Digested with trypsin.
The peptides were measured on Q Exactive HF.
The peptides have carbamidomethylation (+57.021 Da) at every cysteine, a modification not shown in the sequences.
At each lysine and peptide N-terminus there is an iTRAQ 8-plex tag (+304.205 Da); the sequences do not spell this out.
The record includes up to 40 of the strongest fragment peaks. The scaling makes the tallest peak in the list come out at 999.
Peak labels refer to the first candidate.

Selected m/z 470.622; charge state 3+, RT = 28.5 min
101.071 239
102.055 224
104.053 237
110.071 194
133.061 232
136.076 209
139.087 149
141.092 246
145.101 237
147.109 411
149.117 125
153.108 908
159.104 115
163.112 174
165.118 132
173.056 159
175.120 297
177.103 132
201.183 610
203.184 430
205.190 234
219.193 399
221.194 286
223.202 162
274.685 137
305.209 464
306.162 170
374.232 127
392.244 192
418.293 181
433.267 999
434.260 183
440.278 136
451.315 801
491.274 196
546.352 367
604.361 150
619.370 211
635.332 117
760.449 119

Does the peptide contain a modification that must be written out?
No modification to report.

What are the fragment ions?
101.071 -> imm(Q) | 433.267 -> b1 | 451.315 -> y1 | 546.352 -> b2 | 760.449 -> b4

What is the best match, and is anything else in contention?
QLVDAQK
Conf.: probable
Also possible: QLIDQGK (outside chance)
The fragments do not clearly separate these candidates.